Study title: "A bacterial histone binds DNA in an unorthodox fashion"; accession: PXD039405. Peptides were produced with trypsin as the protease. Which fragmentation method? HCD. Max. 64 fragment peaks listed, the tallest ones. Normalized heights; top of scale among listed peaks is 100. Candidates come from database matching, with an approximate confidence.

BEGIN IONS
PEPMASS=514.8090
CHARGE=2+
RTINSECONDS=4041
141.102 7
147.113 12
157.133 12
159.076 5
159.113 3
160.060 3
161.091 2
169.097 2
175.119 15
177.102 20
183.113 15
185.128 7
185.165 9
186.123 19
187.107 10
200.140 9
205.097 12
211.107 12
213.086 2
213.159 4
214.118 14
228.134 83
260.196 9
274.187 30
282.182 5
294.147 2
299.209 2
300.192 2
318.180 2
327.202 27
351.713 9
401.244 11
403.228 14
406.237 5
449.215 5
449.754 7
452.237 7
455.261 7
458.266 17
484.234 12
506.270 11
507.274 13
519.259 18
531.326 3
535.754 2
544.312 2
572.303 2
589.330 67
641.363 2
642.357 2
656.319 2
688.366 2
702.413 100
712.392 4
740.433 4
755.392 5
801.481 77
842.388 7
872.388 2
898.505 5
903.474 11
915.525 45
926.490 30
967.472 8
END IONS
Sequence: INVIK(cm)EVR
Conf.: moderate, 75%
Alternatives: another sequence or form, very low, 25%
Neutral mass: 1027.603 Da
Assigned peaks: y5 (702.413), b2 (228.134), y6 (801.481), y4 (589.330), y7 (915.525), y2 (274.187), b3 (327.202), internal NV-CO (186.123), y7²⁺ (458.266), y1 (175.119), y3 (403.228), internal NV (214.118), b2-NH3 (211.107), y6²⁺ (401.244), y5²⁺ (351.713), internal VI-CO (185.165), a2 (200.140), y7-NH3²⁺ (449.754), y7-NH3 (898.505), internal VI (213.159), a3 (299.209), y4-NH3 (572.303), internal IK(cm) (300.192)